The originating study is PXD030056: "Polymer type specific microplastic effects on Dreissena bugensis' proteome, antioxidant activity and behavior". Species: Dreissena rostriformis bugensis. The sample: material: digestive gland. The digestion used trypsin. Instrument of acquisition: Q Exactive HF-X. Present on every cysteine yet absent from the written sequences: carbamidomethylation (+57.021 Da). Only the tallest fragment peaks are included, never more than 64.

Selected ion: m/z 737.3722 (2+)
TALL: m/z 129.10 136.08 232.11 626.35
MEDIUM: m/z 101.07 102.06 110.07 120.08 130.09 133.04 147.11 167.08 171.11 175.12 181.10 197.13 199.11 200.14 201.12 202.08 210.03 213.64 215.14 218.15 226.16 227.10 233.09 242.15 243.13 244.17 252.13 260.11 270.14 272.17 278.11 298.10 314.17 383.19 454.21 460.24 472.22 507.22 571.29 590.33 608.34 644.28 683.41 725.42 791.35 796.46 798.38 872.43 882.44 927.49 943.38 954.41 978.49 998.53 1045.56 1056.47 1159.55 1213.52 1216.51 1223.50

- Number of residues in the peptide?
  It contains 14 residues.

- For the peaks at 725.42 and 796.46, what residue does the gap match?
  The step is 71.04; alanine (A) has residue mass 71.04 and matches it.

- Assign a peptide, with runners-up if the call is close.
    YNPTAMAVPPSTPK | 99%

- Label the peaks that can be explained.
  y1-H2O at 129.10, y1-NH3 at 130.09, Imm-Y at 136.08, y1 at 147.11, y2-H2O at 226.16, y2 at 244.17, int(PTA-H2O) at 252.13, b2-H2O at 260.11, int(PTA) at 270.14, b2 at 278.11, int(PPST) at 383.19, int(PTAMAV) at 571.29, y6-H2O at 608.34, y6 at 626.35, y7 at 725.42, y8 at 796.46, y9 at 927.49, y10 at 998.53
Probable second peptide in the scan: KALEALGAQDGTVYFHCEAK (3+), giving b2 at 200.14, y2 at 218.15, y4 at 507.22, y5 at 644.28, b7 at 683.41, y6 at 791.35, y7 at 954.41